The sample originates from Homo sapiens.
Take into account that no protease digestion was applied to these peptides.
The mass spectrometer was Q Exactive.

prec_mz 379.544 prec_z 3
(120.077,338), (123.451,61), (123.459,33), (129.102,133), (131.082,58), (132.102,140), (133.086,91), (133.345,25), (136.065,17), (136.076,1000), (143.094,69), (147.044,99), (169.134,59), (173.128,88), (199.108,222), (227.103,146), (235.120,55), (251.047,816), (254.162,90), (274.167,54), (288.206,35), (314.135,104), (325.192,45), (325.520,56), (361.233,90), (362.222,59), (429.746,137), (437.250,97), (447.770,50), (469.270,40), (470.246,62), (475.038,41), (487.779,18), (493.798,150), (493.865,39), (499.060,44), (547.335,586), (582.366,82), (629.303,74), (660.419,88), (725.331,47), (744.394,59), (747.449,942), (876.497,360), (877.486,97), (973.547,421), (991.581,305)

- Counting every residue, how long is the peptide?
  A total of 9 residues.

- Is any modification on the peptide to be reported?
  Modifications to report: none.

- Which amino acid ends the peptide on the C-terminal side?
  F, phenylalanine.

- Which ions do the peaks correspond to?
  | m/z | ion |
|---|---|
| 547.335 | y4 |
| 274.167 | y4²⁺ |
| 660.419 | y5 +I |
| 747.449 | y6 +S |
| 876.497 | y7 +E |
| 973.547 | y8 +P |
| 429.746 | y7-H2O²⁺ |
| 199.108 | PE-CO internal |
| 227.103 | PE internal |
| 254.162 | PR internal |
| 314.135 | PES internal |
| 136.076 | immonium Y |

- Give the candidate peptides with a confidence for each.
  YPESIPRKF, almost certain

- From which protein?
  RPA-related protein RADX (RADX, Q6NSI4), residues 702 to 710.

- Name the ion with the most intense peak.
  mz=136.076; ion=immonium Y; description=the immonium ion of tyrosine

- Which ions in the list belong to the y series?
  y4, y5, y6, y7 and y8.

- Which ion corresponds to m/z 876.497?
  That's y7 at m/z 876.497, in other words the last 7 residues (ESIPRKF), charge 1+.